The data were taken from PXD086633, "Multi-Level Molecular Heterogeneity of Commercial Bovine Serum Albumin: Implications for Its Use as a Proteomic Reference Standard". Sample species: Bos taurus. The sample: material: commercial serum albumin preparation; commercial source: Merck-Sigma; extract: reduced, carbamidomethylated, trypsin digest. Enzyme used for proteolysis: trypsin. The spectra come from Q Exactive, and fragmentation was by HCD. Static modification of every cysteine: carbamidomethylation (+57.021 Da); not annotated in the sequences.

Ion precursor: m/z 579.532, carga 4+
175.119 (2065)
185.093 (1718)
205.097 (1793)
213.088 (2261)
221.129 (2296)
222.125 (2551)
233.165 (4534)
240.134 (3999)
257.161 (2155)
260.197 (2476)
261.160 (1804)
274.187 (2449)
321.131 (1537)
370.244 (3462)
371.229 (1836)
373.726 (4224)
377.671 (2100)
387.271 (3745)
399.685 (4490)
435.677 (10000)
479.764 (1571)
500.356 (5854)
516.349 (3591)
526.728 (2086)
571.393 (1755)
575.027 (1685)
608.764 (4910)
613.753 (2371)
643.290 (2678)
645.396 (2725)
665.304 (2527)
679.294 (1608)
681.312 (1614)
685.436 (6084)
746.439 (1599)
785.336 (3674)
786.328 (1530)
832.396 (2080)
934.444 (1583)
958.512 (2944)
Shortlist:
  LFTFHADICTLPDTEKQIK with a calcium ion in place of two protons (+37.947 Da); the site is not settled, probability 40%
Neutral mass: 2314.099 Da
Ions assigned:
435.677,b7++
233.165,a2
373.726,y6++
785.336,b13++
516.349,y4
370.244,y3-H2O
958.512,y8
645.396,y5
643.290,b16+++
260.197,y2
613.753,b10-H2O++
213.088,int. PD
257.161,int. KQ
371.229,y3-NH3
261.160,b2
185.093,int. PD-CO
575.027,parent-H2O++++
679.294,b11++
746.439,y6
479.764,y8++